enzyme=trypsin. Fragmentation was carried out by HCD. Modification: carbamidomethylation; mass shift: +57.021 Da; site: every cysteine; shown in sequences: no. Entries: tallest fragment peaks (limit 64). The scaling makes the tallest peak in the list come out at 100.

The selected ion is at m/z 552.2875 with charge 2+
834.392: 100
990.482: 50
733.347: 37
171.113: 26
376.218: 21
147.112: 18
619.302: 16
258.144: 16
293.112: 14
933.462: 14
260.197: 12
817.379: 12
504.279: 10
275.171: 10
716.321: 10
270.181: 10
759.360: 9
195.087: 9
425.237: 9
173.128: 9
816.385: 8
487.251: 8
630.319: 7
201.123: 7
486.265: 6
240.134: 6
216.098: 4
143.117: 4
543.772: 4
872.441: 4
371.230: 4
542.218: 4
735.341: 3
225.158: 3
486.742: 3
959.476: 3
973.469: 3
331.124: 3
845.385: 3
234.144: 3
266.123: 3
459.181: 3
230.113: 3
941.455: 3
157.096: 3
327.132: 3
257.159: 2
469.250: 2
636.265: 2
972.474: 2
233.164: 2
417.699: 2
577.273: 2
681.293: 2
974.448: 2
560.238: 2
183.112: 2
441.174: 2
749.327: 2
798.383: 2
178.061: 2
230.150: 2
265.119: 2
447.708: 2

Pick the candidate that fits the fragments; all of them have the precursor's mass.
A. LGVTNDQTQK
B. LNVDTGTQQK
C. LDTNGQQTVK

A (LGVTNDQTQK).

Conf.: 0.99
Ion assignments:
a2	143.117
y1	147.112
internal-GV	157.096
b2	171.113
internal-VT-CO	173.128
internal-VT-H2O	183.112
internal-VT	201.123
internal-TN	216.098
internal-QT	230.113
y2-H2O	257.159
y2-NH3	258.144
b3	270.181
y2	275.171
internal-TND	331.124
b4	371.230
y3	376.218
y7 2+	417.699
internal-TNDQ	459.181
y4-H2O	486.265
y9-H2O 2+	486.742
y4-NH3	487.251
y4	504.279
parent-NH3 2+	543.772
y5	619.302
y6-NH3	716.321
y6	733.347
y7-H2O	816.385
y7	834.392
y8	933.462
y9-H2O	972.474
y9	990.482